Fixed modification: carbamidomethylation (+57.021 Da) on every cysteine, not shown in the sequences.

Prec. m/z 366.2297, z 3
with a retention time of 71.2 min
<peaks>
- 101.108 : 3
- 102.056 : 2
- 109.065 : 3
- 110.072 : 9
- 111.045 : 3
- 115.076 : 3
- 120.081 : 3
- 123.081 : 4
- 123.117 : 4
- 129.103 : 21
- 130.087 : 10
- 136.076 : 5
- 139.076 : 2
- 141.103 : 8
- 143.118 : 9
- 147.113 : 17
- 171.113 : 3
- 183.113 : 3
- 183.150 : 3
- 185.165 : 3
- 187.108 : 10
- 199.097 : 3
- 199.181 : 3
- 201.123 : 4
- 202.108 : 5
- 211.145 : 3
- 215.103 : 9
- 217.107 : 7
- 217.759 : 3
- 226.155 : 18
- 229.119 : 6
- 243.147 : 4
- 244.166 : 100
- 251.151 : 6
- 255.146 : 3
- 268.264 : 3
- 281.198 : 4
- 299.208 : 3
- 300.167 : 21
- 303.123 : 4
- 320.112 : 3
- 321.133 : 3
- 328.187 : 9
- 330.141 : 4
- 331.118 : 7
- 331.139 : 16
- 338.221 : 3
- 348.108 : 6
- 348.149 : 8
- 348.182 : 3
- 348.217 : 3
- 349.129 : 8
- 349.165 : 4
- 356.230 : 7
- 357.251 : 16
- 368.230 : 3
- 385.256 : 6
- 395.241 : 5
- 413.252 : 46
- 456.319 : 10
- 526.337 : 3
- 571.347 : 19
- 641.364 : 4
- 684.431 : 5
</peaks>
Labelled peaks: 101.108 imm(K); 129.103 y1-H2O; 130.087 y1-NH3; 143.118 GL-CO internal; 147.113 y1; 171.113 GL internal; 183.150 LP-CO internal; 187.108 DV-CO internal; 201.123 LD-CO internal; 211.145 LP internal; 215.103 DV internal; 226.155 y2-H2O; 229.119 LD internal; 244.166 y2; 300.167 b2; 328.187 LDV internal; 357.251 y3; 385.256 a3; 395.241 b3-H2O; 413.252 b3; 456.319 y4; 526.337 b4; 571.347 y5; 641.364 b5; 684.431 y6
Proposed peptides: {"K[GG]GLLDVLPK": "near certain, 99%"}
Molecular formula: C50H89N13O14
Precursor error: +1.9 ppm
Backbone bonds with an ion: 7 of 8
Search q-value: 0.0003
Source protein: E3 ubiquitin-protein ligase UBR5 (UBR5, O95071)
Protein's organism: Homo sapiens

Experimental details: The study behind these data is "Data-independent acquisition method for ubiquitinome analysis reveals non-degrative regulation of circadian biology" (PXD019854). Sample from Homo sapiens. Experimental condition: strain: U2OS; material: cells; treatment: MG132 (proteasome inhibitor); dose: 10 µM; time: 4 h; medium: DMEM with 10% fetal bovine serum; extract: diGly (K-ε-GG) antibody enrichment; fraction: pool P2. The proteins were cleaved with trypsin. Measured on Q Exactive (HCD).